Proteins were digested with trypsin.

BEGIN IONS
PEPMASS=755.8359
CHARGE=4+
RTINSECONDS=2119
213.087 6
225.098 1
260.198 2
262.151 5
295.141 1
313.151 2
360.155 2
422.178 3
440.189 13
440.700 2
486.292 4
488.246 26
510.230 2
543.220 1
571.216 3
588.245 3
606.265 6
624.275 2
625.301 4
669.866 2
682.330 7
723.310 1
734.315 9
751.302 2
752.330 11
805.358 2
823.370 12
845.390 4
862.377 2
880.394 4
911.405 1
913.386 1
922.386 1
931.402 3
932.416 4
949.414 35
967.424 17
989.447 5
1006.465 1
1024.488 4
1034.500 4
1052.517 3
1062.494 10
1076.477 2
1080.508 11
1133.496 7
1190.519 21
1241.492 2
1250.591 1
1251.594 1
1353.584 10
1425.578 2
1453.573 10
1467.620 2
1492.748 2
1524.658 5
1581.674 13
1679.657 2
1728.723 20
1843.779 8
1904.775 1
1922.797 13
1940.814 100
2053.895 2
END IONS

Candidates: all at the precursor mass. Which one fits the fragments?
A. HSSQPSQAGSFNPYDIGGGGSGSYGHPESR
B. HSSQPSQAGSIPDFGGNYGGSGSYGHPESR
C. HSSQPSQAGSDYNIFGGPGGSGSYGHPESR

Result: B, HSSQPSQAGSIPDFGGNYGGSGSYGHPESR.

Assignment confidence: very high, 99%
Peaks accounted for: 1940.814 = y19 | 949.414 = b29+++ | 488.246 = y4 | 1190.519 = y12 | 1728.723 = y17 | 967.424 = b10 | 1581.674 = y16 | 1922.797 = y19-H2O | 440.189 = b4 | 823.370 = b8 | 1080.508 = b11 | 752.330 = b7 | 1353.584 = y13 | 1062.494 = b11-H2O | 734.315 = y14++ | 1843.779 = y18 | 1133.496 = y11 | 682.330 = y6 | 213.087 = int PD | 606.265 = b6-H2O | 262.151 = y2 | 1524.658 = y15 | 989.447 = y9 | 625.301 = y5 | 880.394 = b9 | 932.416 = y8 | 845.390 = y7 | 1052.517 = a11 | 422.178 = b4-H2O | 588.245 = int PDFGGN | 805.358 = b8-H2O | 862.377 = b9-H2O | 1467.620 = y14 | 1076.477 = y10 | 360.155 = int PDF | 624.275 = b6 | 313.151 = int SQP | 440.700 = b9++ | 2053.895 = y20 | 225.098 = b2 | 913.386 = y18-H2O++ | 922.386 = y18++ | 295.141 = int SQP-H2O